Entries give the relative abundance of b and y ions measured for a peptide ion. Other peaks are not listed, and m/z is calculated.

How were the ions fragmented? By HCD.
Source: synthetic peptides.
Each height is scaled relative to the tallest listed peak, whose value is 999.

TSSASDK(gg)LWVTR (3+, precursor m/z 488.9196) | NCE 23
(175.119,50) [y1]  (188.121,10) [y3++]  (189.087,350) [b2]  (276.119,20) [b3]  (276.167,180) [y2]
(281.161,130) [y4++]  (337.703,40) [y5++]  (347.156,20) [b4]  (375.235,569) [y3]  (396.180,40) [b7++]
(452.722,60) [b8++]  (458.772,60) [y6++]  (516.285,40) [y7++]  (545.762,60) [b9++]  (549.215,30) [b6]
(559.801,230) [y8++]  (561.314,839) [y4]  (595.320,170) [y9++]  (638.836,999) [y10++]  (674.398,220) [y5]
(682.352,290) [y11++]  (791.353,80) [b7]  (904.437,150) [b8]  (916.536,20) [y6]  (1031.563,20) [y7]
(1118.595,20) [y8]

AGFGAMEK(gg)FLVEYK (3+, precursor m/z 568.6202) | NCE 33
(129.066,280) [b2]  (147.113,440) [y1]  (276.134,350) [b3]  (310.176,999) [y2]  (333.156,150) [b4]
(439.219,729) [y3]  (520.792,180) [y7++]  (538.287,969) [y4]  (650.834,310) [y9++]  (651.371,859) [y5]
(714.863,220) [y11++]  (788.397,230) [y12++]  (798.440,959) [y6]  (816.908,280) [y13++]  (906.414,130) [b8]
(1040.578,280) [y7]  (1169.620,380) [y8]  (1300.661,230) [y9]

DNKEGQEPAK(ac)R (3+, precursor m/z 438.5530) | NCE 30
(175.119,90) [y1]  (230.077,40) [b2]  (257.161,380) [y4++]  (345.224,90) [y2]  (416.262,220) [y3]
(487.215,20) [b4]  (513.314,999) [y4]  (542.791,50) [y9++]  (544.236,50) [b5]  (642.357,70) [y5]
(672.295,60) [b6]  (801.337,20) [b7]

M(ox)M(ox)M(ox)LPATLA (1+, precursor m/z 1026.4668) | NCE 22
(295.078,30) [b2]  (442.113,130) [b3]  (472.277,200) [y5]  (555.198,999) [b4]  (585.361,70) [y6]
(652.250,20) [b5]  (723.287,220) [b6]  (732.396,60) [y7]  (824.335,270) [b7]  (937.419,599) [b8]

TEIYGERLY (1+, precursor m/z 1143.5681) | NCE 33
(231.098,879) [b2]  (295.165,60) [y2]  (344.182,689) [b3]  (451.266,589) [y3]  (507.245,60) [b4]
(580.309,70) [y4]  (637.330,170) [y5]  (693.309,80) [b6]  (800.394,190) [y6]  (849.410,989) [b7]
(913.478,999) [y7]  (962.494,260) [b8]  (1042.520,70) [y8]